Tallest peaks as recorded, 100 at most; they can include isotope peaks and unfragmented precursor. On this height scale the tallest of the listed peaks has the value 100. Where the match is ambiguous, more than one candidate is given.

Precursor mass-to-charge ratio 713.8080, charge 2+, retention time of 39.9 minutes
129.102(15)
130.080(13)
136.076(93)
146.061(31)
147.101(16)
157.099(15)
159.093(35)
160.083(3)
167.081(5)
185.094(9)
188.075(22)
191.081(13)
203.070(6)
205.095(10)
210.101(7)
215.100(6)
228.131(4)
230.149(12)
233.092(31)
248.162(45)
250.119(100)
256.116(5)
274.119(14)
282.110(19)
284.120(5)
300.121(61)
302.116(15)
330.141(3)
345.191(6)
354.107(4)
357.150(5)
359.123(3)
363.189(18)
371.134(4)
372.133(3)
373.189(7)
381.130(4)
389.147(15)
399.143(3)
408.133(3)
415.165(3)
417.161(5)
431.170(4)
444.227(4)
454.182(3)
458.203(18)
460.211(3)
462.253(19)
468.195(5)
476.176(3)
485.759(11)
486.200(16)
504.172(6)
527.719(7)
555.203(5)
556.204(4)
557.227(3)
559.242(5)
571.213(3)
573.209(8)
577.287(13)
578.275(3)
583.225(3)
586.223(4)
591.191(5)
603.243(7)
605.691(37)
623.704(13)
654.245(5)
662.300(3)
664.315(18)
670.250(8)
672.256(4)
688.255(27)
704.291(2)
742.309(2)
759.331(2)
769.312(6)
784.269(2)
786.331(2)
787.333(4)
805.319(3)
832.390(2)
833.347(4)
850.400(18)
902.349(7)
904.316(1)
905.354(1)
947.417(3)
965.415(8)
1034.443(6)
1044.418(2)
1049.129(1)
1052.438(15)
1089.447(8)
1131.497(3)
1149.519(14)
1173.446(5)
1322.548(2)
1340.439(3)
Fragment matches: 129.102 = y1-H2O, 136.076 = immonium Y, 159.093 = immonium W, 230.149 = y2-H2O, 248.162 = y2, 250.119 = a2, 282.110 = PSD-H2O internal, 300.121 = PSD internal, 357.150 = b3-H2O, 363.189 = y3, 371.134 = SDW-H2O internal, 389.147 = SDW internal, 417.161 = SDVD internal, 462.253 = y4, 476.176 = SDWS internal, 486.200 = PSDW internal, 504.172 = DWSD internal, 577.287 = y5, 664.315 = y6, 688.255 = PSDWSD internal, 832.390 = y7-H2O, 850.400 = y7, 947.417 = y8-H2O, 965.415 = y8, 1034.443 = y9-H2O, 1052.438 = y9, 1131.497 = y10-H2O, 1149.519 = y10
Candidate: NYPSDWSDVDTK
Probability correct: 0.99
Alternative assignments: none close
Monoisotopic mass: 1425.6048 Da
Backbone bonds with an ion: 9 of 11
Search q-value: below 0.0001
Protein match: Transketolase (cgR_1624, A0AB72VB50)
Position in protein: 14-25
Order taken from the database: N1-Y2, T11-K12

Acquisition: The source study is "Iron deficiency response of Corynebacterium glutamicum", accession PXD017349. Material from Corynebacterium glutamicum ATCC 13032 was analysed. Enzymatic digestion was performed using trypsin. The data come from TripleTOF 6600.